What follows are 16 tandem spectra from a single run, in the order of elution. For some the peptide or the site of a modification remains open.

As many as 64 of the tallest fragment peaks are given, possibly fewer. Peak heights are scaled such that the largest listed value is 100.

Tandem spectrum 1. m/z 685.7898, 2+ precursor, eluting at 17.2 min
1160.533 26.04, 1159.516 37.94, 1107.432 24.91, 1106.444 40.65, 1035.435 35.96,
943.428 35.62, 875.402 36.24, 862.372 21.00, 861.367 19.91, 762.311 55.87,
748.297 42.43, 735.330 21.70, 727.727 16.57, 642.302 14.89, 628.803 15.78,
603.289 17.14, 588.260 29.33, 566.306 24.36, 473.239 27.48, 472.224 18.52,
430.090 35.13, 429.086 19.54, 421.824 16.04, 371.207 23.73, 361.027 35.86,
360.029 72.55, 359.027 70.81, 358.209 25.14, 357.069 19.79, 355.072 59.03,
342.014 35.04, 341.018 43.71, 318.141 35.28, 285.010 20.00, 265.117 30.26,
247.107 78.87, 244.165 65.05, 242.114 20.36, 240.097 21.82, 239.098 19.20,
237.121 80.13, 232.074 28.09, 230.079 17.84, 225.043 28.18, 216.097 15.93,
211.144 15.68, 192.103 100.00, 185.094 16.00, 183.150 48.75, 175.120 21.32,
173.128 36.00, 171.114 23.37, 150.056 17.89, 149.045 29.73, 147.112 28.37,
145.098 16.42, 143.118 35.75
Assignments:
mz,ion
147.112,y1
237.121,a2
244.165,y2
247.107,b2-H2O
265.117,b2
318.141,b3-H2O
358.209,y3
473.239,y4
588.260,y5
762.311,y6
875.402,y7
1035.435,y8
1106.444,y9
Proposed sequence: YTAC(cam)LC(pam)DDNPK - 90%
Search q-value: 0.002
Protein: Prolactin-inducible protein (PIP, P12273)
Taxon: Homo sapiens

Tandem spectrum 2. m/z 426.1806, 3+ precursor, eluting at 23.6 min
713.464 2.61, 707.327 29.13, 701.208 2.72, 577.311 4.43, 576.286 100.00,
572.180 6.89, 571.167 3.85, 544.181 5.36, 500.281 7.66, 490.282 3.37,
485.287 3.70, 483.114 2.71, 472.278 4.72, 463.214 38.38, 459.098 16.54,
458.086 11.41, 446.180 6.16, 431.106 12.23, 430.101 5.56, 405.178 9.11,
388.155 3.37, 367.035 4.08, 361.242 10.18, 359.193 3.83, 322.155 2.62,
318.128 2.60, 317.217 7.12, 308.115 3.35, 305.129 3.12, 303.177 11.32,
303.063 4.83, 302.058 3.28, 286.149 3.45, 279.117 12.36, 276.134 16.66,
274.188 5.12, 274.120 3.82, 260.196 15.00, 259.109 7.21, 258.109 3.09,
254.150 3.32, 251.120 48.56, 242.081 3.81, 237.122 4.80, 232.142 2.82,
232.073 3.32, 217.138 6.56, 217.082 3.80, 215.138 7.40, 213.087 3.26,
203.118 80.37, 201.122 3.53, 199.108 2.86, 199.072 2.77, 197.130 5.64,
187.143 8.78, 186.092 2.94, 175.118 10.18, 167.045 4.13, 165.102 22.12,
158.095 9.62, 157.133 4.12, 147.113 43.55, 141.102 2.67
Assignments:
mz,ion
147.113,y1
259.109,b2-NH3
260.196,y2
276.134,b2
361.242,y3
458.086,b3
472.278,y4-H2O
490.282,y4
571.167,b4
577.311,y5
Proposed sequence: FQELESETLK with an iron(III) ion in place of three protons (+52.911 Da); the site is not settled - 90%
Protein: Prostatic acid phosphatase (ACP3, P15309)
Taxon: Homo sapiens

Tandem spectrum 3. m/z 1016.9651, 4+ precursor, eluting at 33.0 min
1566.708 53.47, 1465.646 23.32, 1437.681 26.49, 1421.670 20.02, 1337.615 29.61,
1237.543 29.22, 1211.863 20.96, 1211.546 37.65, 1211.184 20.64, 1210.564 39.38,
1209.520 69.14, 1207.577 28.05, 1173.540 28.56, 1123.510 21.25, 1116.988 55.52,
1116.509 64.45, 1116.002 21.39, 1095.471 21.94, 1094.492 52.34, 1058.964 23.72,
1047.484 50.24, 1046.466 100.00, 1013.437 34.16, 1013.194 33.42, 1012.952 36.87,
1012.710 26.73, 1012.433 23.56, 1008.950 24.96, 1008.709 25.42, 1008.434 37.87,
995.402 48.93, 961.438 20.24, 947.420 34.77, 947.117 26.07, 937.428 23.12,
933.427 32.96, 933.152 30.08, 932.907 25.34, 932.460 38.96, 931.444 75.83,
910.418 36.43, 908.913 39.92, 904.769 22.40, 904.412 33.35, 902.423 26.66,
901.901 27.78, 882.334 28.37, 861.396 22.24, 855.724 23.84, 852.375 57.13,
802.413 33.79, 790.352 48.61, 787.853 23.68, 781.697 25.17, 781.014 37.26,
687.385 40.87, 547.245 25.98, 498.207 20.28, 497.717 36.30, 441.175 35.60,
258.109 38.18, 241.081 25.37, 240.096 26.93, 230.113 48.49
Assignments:
mz,ion
230.113,a2
240.096,b2-H2O
241.081,b2-NH3
258.109,b2
441.175,b8-H2O^2
497.717,b9-H2O^2
498.207,b9-NH3^2
547.245,b10-H2O^2
687.385,y6
787.853,b14-NH3^2
802.413,y7
852.375,b15-NH3^2
882.334,b8-NH3
901.901,b16-NH3^2
908.913,y15^2
910.418,b16^2
931.444,y8
937.428,b17-NH3^2
995.402,b9-NH3
1012.433,b9
1012.710,precursor-NH3^4
1012.952,precursor-NH3^4 M+1
1013.194,precursor-NH3^4 M+2
1013.437,precursor-NH3^4 M+3
1046.466,y9
1058.964,b19-NH3^2
1094.492,b10-NH3
1116.002,b20-H2O^2
1116.509,b20-NH3^2
1123.510,y19^2
1207.577,b11-NH3
1209.520,y10
1237.543,y21^2
1337.615,y11
1465.646,y12
1566.708,y13
Proposed sequence: QESSESHNIVITEHEVAQDDHLTQQYN(deam)EDRNPIST - 90%
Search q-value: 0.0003
Protein: Semenogelin-2 (SEMG2, Q02383)
Taxon: Homo sapiens

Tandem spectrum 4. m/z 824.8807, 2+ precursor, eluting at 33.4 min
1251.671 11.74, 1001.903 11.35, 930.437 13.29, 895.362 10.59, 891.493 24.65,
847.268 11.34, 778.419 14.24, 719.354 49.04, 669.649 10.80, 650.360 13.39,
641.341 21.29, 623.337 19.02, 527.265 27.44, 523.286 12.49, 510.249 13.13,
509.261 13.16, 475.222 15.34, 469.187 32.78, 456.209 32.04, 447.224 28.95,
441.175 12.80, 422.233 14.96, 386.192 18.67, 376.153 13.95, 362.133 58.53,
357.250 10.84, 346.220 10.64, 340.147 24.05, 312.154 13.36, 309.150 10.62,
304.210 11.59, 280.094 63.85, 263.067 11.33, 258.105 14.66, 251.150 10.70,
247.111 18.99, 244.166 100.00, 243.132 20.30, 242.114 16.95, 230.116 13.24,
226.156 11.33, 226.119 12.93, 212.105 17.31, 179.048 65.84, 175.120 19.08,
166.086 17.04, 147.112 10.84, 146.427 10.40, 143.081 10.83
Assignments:
mz,ion
179.048,y1
247.111,b2
280.094,y2
362.133,b3
376.153,M(ox)DL internal
447.224,a4
456.209,PTQE internal
475.222,b4
930.437,b8
Proposed sequence: VM(ox)DLPTQEPALGTTC(cam) - 85%
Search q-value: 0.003
Protein: Prostate-specific antigen (KLK3, P07288)
Taxon: Homo sapiens

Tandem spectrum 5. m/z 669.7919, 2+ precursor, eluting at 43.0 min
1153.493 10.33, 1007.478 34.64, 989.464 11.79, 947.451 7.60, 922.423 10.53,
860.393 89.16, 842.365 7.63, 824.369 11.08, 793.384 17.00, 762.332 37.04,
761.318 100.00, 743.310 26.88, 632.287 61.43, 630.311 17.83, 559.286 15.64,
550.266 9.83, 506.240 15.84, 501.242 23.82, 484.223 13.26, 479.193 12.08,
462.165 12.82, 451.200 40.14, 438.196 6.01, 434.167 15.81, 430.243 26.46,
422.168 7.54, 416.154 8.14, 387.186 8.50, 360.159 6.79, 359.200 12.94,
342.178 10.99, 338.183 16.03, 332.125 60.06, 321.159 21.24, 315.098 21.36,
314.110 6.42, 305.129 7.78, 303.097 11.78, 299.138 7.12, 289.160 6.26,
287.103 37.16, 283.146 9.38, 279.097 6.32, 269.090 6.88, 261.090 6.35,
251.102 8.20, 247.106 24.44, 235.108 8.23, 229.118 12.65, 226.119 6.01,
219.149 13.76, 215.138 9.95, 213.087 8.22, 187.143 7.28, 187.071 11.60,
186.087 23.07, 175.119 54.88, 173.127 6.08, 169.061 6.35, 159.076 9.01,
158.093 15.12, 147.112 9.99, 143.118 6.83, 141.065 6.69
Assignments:
mz,ion
141.065,a2
158.093,y1-NH3
169.061,b2
175.119,y1
229.118,VE internal
261.090,EM internal
314.110,b3-H2O
321.159,y2-NH3
332.125,b3
338.183,y2
360.159,VEM internal
451.200,a4
479.193,b4
484.223,y3-NH3
501.242,y3
632.287,y4
743.310,y5-H2O
860.393,y6
989.464,y7-H2O
1007.478,y7
1153.493,y8-NH3
Proposed sequence: GE(-h2o)YFVEMYYR - 85%
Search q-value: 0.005
Protein: Prostatic acid phosphatase (ACP3, P15309)
Taxon: Homo sapiens

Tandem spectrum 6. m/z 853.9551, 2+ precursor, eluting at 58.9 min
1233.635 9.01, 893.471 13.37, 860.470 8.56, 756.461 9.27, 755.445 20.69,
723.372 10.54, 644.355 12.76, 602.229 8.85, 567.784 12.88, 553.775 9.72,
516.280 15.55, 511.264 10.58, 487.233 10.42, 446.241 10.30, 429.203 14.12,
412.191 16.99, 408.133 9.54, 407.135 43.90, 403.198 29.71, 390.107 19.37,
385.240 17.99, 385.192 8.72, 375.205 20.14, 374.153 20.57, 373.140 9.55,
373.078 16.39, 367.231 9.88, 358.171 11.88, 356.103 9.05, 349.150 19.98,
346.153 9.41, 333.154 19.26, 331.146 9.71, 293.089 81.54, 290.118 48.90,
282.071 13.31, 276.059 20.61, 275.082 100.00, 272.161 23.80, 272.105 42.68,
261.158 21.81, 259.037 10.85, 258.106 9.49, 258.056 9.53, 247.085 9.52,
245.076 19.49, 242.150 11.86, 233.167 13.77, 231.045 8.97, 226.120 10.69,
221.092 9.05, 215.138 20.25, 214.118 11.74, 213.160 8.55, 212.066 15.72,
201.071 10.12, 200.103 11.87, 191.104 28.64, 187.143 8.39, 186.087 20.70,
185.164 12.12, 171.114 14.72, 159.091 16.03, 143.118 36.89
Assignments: -
Proposed sequence: unknown

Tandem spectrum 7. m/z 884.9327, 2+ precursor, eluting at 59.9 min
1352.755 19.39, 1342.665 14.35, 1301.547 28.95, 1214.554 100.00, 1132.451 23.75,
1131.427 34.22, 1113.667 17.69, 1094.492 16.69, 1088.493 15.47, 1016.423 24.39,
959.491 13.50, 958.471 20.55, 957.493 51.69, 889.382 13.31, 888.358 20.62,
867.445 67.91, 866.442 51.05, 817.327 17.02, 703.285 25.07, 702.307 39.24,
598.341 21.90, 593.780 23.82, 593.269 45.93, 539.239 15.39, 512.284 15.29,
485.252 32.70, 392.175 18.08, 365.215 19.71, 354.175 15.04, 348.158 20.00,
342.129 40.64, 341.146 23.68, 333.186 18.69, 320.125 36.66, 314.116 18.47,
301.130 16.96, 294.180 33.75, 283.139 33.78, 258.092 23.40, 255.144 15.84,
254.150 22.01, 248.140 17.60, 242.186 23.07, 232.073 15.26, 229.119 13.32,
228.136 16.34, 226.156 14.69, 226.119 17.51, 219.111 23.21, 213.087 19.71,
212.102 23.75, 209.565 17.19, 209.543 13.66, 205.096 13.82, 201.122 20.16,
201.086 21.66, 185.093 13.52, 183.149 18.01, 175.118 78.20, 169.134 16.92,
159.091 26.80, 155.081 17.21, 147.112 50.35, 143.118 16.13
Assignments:
mz,ion
147.112,y1
283.139,PAN internal
294.180,y2
314.116,b3
365.215,y3
512.284,y4
539.239,b10-NH3^2
593.269,PANYF internal
703.285,PC(cam)PANY internal
957.493,y8
1094.492,b10
1214.554,y10
1342.665,y11
Proposed sequence: C(pyrocam)GLIKPC(cam)PANYFAFK - 70%

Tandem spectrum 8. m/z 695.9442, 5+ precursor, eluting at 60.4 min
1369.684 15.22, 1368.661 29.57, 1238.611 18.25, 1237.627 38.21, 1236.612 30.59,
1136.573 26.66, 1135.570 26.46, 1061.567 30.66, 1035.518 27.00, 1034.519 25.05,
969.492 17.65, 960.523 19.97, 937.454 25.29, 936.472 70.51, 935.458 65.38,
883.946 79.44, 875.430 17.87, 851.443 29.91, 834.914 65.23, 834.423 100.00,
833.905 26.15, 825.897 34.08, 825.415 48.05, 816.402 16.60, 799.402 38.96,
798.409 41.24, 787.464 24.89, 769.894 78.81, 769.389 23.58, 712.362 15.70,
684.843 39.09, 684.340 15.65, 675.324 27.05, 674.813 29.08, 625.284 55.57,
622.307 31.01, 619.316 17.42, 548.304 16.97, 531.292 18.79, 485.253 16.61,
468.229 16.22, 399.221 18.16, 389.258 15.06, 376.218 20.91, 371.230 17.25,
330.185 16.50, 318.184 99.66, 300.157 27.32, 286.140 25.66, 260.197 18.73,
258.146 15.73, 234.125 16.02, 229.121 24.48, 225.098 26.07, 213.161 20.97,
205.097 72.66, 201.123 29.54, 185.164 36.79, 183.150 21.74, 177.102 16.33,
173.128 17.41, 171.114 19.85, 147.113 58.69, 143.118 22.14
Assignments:
mz,ion
147.113,y1
225.098,b2
234.125,b4-H2O^2
260.197,y2
485.253,b4
531.292,y9^2
622.307,b5
625.284,b11^2
674.813,b12^2
825.415,y14-NH3^2
834.423,y7-NH3
851.443,y7
1061.567,y9
Proposed sequence: HSLFHPEDTGQVFQVSHSFPHPLYD(-h2o)MSLLK - 20%; alternatively HSLFHPEDTGQVFQVSHSFPHPLYDMS(-h2o)LLK - 20%

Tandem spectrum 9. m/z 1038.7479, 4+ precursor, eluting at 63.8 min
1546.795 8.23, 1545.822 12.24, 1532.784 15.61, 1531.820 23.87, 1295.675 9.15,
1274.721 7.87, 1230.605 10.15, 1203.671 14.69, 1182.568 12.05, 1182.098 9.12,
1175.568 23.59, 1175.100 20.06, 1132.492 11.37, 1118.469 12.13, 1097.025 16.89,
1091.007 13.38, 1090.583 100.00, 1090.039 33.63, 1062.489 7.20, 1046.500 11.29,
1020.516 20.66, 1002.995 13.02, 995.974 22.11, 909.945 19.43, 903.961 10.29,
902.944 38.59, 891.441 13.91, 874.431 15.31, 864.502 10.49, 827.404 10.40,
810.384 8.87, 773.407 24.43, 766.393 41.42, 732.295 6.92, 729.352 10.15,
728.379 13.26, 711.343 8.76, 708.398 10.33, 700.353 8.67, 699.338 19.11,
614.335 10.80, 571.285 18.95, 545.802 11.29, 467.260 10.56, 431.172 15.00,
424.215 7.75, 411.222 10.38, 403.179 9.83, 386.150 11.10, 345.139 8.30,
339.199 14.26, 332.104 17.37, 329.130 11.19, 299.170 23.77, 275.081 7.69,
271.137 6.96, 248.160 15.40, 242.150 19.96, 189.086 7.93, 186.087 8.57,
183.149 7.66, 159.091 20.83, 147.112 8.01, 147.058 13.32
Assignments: -
Proposed sequence: no confident match

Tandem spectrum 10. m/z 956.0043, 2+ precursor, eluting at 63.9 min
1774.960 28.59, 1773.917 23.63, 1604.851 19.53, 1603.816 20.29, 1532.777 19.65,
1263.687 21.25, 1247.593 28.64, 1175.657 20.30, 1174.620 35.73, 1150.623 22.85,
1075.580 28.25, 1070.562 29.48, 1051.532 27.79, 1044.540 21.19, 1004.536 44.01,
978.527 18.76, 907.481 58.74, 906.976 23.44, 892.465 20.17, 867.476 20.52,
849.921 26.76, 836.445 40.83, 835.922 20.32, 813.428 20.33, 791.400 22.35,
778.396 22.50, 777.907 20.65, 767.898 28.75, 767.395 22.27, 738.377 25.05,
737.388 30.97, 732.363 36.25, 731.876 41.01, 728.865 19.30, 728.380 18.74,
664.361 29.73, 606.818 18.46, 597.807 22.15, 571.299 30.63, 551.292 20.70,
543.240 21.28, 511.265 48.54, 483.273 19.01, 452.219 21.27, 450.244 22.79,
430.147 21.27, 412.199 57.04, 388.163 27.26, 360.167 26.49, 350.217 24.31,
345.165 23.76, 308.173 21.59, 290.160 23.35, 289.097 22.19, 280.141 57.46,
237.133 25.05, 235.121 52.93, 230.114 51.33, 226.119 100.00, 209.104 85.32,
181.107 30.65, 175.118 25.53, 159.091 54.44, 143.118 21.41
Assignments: -
Proposed sequence: unidentified

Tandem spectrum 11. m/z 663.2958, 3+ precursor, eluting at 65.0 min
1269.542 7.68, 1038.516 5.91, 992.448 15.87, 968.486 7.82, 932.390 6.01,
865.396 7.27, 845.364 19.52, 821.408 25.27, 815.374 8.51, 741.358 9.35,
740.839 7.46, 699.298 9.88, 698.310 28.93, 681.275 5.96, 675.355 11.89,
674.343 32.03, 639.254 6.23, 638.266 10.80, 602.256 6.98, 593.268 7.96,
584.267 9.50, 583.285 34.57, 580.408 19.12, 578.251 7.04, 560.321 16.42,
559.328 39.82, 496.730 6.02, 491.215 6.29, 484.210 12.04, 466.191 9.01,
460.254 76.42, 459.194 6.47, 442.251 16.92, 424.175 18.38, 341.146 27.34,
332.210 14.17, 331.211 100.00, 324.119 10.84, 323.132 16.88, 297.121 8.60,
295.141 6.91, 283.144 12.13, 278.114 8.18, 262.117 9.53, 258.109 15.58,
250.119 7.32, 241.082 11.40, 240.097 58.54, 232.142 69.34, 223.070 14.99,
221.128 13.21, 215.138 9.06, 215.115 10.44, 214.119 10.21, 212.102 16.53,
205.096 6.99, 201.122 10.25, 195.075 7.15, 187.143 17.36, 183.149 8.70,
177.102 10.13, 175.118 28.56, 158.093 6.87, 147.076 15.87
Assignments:
mz,ion
158.093,y1-NH3
175.118,y1
214.119,VN internal
215.115,y2-NH3
232.142,y2
240.097,b2-H2O
241.082,b2-NH3
250.119,NY-CO internal
258.109,b2
278.114,NY internal
331.211,y3
341.146,b3-H2O
442.251,y4-H2O
460.254,y4
496.730,y8^2
559.328,y5
578.251,y9^2
602.256,b6-H2O
681.275,y6-NH3
698.310,y6
815.374,y14^2
845.364,y7
992.448,y8
1269.542,y10
Proposed sequence: EQTFGGVNYFFDVEVGR and an aluminium ion in place of three protons (+23.958 Da), position not fixed by the fragments - 90%
Protein: Cystatin-S (CST4, P01036)
Taxon: Homo sapiens

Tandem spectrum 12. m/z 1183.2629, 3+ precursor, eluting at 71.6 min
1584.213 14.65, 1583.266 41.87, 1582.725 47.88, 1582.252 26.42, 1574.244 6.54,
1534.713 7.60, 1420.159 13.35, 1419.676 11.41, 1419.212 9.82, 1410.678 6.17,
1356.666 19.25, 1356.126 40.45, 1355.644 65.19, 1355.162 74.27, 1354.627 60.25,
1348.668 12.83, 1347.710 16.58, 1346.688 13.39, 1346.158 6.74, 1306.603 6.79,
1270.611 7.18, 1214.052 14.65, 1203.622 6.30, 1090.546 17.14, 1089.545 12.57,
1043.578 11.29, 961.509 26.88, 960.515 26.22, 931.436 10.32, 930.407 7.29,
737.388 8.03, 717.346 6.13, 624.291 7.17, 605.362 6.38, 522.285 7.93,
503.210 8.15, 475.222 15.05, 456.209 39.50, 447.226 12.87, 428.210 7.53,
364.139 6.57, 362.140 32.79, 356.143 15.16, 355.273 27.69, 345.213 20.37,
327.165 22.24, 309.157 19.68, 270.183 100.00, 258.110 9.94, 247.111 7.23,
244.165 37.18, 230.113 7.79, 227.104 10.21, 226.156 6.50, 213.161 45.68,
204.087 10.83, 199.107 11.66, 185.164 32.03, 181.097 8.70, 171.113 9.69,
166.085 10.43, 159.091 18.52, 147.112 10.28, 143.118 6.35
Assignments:
mz,ion
159.091,immonium W
185.164,a2
213.161,b2
270.183,b3
309.157,PTQ-H2O internal
327.165,PTQ internal
356.143,EPE internal
456.209,PTQE internal
522.285,y8^2
1043.578,y8
1355.644,y24^2
1420.159,y25^2
1534.713,y27^2
1574.244,y28-H2O^2
1583.266,y28^2
Proposed sequence: VLGLPTQEPALGTTC(cam)YASGW(ox)GSIEPEEFLRPR - 35%

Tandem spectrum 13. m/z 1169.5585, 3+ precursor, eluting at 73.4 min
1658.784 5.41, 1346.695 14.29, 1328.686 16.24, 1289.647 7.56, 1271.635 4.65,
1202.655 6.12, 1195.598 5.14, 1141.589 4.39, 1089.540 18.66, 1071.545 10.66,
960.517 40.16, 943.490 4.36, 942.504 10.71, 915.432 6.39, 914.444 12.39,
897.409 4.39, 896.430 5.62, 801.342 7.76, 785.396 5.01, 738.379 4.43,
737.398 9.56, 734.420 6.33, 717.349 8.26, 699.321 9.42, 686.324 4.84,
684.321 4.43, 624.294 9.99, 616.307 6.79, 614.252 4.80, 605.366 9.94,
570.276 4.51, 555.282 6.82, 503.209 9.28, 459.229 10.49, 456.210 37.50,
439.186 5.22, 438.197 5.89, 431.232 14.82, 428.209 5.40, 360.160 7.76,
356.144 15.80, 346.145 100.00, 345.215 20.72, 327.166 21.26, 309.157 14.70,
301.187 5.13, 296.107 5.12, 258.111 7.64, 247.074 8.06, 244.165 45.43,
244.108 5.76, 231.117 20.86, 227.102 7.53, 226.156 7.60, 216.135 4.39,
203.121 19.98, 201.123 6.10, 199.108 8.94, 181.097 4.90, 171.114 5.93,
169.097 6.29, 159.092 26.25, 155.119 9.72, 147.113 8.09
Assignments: -
Proposed sequence: no reliable match

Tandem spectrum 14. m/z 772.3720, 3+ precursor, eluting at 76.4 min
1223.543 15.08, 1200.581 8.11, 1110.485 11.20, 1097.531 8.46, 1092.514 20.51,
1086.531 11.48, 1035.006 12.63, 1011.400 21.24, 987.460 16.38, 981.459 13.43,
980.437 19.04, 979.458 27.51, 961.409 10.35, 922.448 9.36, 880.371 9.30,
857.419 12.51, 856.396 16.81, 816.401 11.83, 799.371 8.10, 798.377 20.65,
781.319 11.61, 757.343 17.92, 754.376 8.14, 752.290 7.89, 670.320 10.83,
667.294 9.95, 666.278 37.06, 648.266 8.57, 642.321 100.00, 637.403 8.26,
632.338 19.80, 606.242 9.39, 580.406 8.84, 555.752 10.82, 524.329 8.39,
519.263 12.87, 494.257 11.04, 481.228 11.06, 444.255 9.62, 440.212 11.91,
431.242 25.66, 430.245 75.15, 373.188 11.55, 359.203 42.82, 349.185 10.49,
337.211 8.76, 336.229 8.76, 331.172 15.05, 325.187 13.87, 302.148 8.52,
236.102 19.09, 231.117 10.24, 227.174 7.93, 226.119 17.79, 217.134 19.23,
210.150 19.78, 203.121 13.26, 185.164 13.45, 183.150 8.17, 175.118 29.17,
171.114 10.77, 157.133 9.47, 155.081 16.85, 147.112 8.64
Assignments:
mz,ion
155.081,PG internal
171.114,AV internal
175.118,y1
203.121,VM-CO internal
217.134,a2
226.119,PGA internal
227.174,IL internal
231.117,VM internal
302.148,b3
325.187,PGAV internal
359.203,y3
373.188,b4
430.245,y4
440.212,PGAVD internal
555.752,y10^2
642.321,y6
781.319,y7
798.377,b9-H2O
816.401,b9
856.396,y16-NH3^2
880.371,y8
979.458,b10
1011.400,y9
1110.485,y10
1223.543,y11
Proposed sequence: FPGAVDGATYILVMVDPDAPSR with an aluminium ion in place of three protons (+23.958 Da); the site is not settled - 90%
Protein: Phosphatidylethanolamine-binding protein 4 (PEBP4, Q96S96)
Taxon: Homo sapiens

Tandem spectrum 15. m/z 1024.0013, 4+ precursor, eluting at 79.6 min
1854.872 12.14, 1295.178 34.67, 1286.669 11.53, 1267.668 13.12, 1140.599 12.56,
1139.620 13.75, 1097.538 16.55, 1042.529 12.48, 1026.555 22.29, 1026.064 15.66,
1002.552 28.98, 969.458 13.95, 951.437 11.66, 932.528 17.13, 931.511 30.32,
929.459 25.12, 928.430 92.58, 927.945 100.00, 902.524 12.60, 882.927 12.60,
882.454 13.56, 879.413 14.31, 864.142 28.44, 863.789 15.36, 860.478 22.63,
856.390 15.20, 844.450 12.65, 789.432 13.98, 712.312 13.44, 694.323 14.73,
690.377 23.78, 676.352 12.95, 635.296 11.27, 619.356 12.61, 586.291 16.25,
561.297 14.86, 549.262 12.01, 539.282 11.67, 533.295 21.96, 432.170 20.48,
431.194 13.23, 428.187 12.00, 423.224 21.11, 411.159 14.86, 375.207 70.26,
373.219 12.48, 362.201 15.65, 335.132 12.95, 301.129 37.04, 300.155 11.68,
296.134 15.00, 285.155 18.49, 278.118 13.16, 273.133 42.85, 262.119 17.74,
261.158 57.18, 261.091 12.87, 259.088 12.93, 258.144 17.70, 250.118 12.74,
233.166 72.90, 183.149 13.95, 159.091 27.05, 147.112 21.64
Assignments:
mz,ion
147.112,y1
159.091,immonium W
233.166,a2
258.144,SLG internal
261.158,b2
362.201,y3
375.207,b3
423.224,y14^3
432.170,NWM internal
539.282,PLDNV internal
561.297,y12-H2O^2
690.377,y7
844.450,y18^2
860.478,y9
863.789,y26^3
931.511,y10
1002.552,y11
1026.064,y21^2
1139.620,y12
1267.668,y14
1286.669,y26-NH3^2
1295.178,y26^2
Proposed sequence: FINWMEEEFN(deam)YPLDNVHLLGYSLGAHAAGIAGSLTNK - 35%; alternatively FINWMEEEFNYPLDNVHLLGYSLGAHAAGIAGSLTNK at M+1 - 35%; alternatively FIN(deam)WMEEEFNYPLDNVHLLGYSLGAHAAGIAGSLTNK - 10%; alternatively FINWMEEEFNYPLDN(deam)VHLLGYSLGAHAAGIAGSLTNK - 5%
Protein: Lipoprotein lipase (LPL, P06858)
Taxon: Homo sapiens

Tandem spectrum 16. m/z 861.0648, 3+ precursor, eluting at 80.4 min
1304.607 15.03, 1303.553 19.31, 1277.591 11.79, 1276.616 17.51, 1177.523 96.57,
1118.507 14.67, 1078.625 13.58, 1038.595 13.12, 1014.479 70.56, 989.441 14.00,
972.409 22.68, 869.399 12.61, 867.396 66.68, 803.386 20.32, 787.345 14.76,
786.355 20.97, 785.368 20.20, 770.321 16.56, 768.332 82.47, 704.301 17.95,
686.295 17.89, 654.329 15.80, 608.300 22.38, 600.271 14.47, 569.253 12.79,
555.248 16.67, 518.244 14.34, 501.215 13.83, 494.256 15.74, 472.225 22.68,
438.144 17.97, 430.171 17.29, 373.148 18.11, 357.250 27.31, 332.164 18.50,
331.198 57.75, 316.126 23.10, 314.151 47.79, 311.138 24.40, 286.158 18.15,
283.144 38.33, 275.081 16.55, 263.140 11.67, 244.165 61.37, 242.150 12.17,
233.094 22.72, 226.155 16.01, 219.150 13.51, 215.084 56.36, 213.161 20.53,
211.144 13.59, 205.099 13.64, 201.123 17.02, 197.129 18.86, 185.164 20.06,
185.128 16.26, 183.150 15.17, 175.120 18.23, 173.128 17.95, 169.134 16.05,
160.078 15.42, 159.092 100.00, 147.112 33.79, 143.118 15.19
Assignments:
mz,ion
147.112,y1
159.092,immonium W
173.128,TV-CO internal
201.123,TV internal
205.099,a2
215.084,b2-H2O
226.155,y2-H2O
233.094,b2
244.165,y2
263.140,VY internal
275.081,C(cam)N internal
283.144,YF-CO internal
311.138,YF internal
314.151,b3-H2O
316.126,WE internal
331.198,y3
332.164,b3
373.148,WGE internal
430.171,WEN internal
438.144,C(cam)NY internal
494.256,y4
518.244,b4
608.300,y5
686.295,b6-H2O
704.301,b6
768.332,y6
785.368,b7-H2O
787.345,y13-NH3^2
803.386,b7
867.396,y7
989.441,b8
1014.479,y8
1118.507,b9
1177.523,y9
1276.616,y10
1303.553,b11
Proposed sequence: MTVWGEVWENAVYFVC(cam)NYSPK at M+2 - 98%
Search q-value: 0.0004
Protein: Cysteine-rich secretory protein LCCL domain-containing 2 (CRISPLD2, Q9H0B8)
Taxon: Homo sapiens

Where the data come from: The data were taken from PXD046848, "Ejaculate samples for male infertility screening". The sample originates from Homo sapiens. The sample: material: seminal plasma; clinical group: healthy normozoospermic fertile. Digestion enzyme: trypsin. Mass spectrometer used: Q Exactive HF.